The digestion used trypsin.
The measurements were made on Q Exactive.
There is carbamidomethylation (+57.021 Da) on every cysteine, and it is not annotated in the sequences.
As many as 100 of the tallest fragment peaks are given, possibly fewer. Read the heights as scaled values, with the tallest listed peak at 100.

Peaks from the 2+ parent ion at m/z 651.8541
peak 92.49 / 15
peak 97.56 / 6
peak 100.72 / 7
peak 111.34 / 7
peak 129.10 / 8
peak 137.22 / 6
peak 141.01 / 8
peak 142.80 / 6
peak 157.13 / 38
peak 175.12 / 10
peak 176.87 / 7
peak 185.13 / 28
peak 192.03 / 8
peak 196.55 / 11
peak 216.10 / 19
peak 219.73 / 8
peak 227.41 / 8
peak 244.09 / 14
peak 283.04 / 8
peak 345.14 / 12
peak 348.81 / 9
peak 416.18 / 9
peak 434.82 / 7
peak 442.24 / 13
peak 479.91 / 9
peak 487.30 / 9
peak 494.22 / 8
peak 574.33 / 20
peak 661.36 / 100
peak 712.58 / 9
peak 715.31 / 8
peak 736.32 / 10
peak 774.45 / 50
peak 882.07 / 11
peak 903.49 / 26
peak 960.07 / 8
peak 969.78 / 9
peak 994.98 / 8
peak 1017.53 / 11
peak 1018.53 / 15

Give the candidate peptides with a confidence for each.
ALTNEISSLQAR, confident, 99%

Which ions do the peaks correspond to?
y1 = 175.12, y4 = 487.30, y5 = 574.33, y6 = 661.36, y7 = 774.45, y8 = 903.49, y9 = 1017.53, b2 = 185.13, a2 = 157.13, TN internal = 216.10, NE internal = 244.09, TNE internal = 345.14